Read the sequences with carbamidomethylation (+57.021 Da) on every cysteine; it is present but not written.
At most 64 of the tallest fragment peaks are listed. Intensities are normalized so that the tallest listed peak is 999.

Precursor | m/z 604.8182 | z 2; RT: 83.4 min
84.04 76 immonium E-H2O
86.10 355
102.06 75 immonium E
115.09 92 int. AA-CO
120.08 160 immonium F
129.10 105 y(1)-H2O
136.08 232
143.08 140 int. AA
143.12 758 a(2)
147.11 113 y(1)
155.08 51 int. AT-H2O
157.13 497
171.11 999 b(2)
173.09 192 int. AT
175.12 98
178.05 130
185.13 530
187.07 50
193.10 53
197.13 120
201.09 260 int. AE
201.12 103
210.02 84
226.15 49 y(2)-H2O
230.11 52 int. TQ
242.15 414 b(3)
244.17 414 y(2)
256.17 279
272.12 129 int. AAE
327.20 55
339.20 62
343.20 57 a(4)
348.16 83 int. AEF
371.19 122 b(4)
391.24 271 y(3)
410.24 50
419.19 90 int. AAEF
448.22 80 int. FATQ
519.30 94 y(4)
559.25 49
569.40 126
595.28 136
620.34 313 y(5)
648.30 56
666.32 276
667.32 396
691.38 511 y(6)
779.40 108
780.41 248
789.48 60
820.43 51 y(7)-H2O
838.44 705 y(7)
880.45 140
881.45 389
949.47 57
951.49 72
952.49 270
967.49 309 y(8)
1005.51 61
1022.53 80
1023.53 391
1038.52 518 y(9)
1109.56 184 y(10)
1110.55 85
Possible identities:
1) VAAEFATQFPK (0.99)
Molecular formula: C57H85N13O16 | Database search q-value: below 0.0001 | Protein: Sulfate-binding protein (sbp, Q9I6K7) | Protein positions: 288-298 | Measured neutral mass: 1207.622 Da

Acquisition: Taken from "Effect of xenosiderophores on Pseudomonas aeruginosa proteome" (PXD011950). The sample analysed here came from Pseudomonas aeruginosa PAO1. Protein digestion was performed with trypsin. Data acquired on Q Exactive.